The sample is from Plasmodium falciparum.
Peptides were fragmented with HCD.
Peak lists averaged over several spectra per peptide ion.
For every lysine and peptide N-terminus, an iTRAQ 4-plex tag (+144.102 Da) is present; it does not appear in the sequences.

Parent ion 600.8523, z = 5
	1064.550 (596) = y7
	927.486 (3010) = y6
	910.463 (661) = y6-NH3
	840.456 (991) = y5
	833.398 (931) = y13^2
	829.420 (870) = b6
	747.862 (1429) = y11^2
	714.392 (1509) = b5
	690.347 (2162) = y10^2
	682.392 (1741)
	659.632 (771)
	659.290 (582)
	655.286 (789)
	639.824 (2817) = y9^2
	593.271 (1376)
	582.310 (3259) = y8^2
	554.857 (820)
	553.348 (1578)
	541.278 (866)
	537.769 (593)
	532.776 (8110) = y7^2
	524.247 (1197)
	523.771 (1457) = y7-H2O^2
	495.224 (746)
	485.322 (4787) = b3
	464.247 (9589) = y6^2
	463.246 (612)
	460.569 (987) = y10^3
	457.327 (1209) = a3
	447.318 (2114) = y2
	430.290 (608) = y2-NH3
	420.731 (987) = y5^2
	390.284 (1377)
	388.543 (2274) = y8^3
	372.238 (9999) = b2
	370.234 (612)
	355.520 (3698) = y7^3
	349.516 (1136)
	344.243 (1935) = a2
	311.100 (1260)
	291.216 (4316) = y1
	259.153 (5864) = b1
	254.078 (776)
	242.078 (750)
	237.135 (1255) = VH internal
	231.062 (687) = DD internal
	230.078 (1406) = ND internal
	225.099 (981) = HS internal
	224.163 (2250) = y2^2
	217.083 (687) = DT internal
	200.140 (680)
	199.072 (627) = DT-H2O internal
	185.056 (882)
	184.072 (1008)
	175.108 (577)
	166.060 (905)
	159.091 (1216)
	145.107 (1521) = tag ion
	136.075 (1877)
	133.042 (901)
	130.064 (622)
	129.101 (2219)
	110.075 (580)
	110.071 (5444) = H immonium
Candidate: NILNDDGS[Phospho]S[Phospho]DGNDTDVHSMFDRK - very strong
Intensity explained: 76% | Bond coverage: 15 of 22